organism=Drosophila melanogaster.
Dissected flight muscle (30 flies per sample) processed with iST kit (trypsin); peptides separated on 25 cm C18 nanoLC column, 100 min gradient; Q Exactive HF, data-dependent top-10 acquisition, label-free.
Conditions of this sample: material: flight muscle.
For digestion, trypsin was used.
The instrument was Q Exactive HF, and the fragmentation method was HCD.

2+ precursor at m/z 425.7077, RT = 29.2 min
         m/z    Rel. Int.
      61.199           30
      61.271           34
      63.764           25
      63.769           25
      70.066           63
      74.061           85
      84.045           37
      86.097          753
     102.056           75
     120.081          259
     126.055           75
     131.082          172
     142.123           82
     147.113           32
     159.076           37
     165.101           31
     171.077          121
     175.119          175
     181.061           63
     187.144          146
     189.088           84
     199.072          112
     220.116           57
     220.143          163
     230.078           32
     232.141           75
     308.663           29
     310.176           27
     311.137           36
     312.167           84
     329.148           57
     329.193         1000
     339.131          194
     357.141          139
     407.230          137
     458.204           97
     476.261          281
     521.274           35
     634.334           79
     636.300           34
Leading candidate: ESGTFPGR
Estimated probability: 0.99
Competing matches: none in contention
Chemical formula: C36H55N11O13
Error: +3.2 ppm
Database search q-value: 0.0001
Measured neutral mass: 849.401 Da
Stretches of unproven order: E1-S2, G3-T4
Explained peaks:
  70.066 imm(P)
  74.061 imm(T)
  84.045 imm(E-H2O)
  102.056 a1
  120.081 imm(F)
  131.082 int GT-CO
  159.076 int GT
  175.119 y1
  189.088 a2
  199.072 b2-H2O
  232.141 y2
  308.663 y6-H2O++
  312.167 y3-NH3
  329.193 y3
  357.141 b4-H2O
  476.261 y4
  634.334 y6